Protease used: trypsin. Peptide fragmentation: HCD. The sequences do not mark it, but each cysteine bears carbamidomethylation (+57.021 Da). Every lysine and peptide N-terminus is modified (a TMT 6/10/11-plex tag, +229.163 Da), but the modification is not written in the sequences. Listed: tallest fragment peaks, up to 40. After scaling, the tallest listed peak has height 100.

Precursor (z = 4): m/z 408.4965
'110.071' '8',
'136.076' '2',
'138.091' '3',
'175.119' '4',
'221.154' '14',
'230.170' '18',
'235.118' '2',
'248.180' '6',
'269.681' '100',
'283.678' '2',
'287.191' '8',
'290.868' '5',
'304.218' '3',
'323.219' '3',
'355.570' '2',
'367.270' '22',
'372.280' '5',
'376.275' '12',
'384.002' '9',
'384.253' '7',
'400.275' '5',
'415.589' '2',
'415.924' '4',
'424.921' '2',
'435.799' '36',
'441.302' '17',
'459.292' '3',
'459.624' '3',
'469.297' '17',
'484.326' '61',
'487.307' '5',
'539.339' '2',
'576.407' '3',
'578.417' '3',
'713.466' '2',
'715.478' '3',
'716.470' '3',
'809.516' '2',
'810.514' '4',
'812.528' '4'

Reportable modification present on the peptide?
Yes, the peptide is modified: phosphorylation on S3.

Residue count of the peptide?
It contains 8 residues.

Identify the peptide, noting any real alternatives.
#1 GLS[Phospho]PPHKK, 99%

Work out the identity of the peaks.
imm H: 110.071
intact tag: 230.170
internal-PH: 235.118
b1: 287.191
y3+++: 290.868
y4+++: 323.219
y5+++: 355.570
y2++: 367.270
a2: 372.280
y1: 376.275
prec-H3PO4++++: 384.002
prec-H3PO4++++ isotope: 384.253
b2: 400.275
y3++: 435.799
b3-H3PO4: 469.297
y4++: 484.326

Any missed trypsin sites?
1, on the C-terminal side of K7.

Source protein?
Ubiquitin carboxyl-terminal hydrolase 33 (Usp33, Q8R5K2), residues 417 to 424; the same sequence is also encoded elsewhere (other genes: 2).

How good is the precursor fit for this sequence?
The m/z calculates to 408.4967, so the error is -0.4 ppm.